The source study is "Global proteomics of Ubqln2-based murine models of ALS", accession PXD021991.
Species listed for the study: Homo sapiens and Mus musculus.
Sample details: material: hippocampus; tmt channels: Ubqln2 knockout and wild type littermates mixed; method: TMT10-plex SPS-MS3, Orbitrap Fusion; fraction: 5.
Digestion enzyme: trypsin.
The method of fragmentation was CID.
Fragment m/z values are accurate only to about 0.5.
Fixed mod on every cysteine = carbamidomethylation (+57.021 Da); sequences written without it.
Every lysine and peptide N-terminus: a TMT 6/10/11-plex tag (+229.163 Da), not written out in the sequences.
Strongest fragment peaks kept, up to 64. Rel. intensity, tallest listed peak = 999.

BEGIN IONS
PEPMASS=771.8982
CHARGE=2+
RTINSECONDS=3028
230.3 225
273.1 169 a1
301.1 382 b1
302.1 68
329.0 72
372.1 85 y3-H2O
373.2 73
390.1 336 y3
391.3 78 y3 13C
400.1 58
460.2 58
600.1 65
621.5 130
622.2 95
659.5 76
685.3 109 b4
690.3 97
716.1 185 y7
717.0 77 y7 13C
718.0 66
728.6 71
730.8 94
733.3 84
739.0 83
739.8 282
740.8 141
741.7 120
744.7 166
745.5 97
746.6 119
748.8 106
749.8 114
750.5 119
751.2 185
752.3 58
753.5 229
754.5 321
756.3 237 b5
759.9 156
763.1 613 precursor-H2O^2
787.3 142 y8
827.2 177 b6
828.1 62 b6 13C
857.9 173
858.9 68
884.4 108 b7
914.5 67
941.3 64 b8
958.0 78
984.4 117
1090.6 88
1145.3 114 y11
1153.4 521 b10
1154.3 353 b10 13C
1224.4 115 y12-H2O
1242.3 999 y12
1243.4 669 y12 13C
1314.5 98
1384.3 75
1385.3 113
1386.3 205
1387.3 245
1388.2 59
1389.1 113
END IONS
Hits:
1) APTWAAGGPDQSR, high, 99%
Modified residues: only the fixed ones
Chemical formula: C64[13C]4H104N19[15N]O21
Monoisotopic mass: 1541.7789 Da
Precursor error: +1.9 ppm
Share of listed intensity explained: 52%
Bonds covered: 8 of 12
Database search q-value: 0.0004
From protein: Glutamate receptor interacting protein 2 (Grip2, G3XA20)
Protein positions: 377-389
Species: Mus musculus
Precursor neutral mass: 1541.782 Da
Residues the ladder does not order: T3-W4, P9-D10, Q11-R13